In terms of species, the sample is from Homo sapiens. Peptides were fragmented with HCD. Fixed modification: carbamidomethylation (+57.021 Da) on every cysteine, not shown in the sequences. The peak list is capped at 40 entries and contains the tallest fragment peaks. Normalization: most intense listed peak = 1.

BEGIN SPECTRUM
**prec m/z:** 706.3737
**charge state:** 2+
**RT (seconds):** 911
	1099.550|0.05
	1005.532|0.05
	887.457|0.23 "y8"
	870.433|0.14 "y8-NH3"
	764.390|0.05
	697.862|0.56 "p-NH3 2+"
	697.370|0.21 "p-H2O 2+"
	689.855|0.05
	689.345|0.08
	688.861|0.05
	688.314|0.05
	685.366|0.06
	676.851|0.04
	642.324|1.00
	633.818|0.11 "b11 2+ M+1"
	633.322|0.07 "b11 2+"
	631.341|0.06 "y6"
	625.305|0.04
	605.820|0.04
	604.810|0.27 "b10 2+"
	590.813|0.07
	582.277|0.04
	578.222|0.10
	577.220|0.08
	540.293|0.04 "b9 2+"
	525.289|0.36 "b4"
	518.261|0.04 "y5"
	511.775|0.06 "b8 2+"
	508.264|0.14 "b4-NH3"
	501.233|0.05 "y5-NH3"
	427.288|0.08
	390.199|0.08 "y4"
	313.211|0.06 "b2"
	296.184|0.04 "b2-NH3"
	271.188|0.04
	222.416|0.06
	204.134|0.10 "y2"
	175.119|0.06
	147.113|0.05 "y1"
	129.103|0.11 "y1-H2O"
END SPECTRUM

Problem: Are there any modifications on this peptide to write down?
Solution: No modifications to list.

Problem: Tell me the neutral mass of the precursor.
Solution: M = (m/z − 1.00728) × 2 = 1410.733 Da.

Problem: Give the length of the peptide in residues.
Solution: Its length is 12 residues.

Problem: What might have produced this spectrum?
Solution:
1. RRPDQQLQGEGK [almost certain]

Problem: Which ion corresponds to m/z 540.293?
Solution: The ion observed at m/z 540.293 is b9 2+. It represents the first 9 residues (RRPDQQLQG), charge 2+.

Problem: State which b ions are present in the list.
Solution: b2, b4, b8, b9, b10 and b11.

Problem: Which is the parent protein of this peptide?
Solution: SERPINE1 mRNA-binding protein 1 (SERBP1, Q8NC51), residues 111 to 122.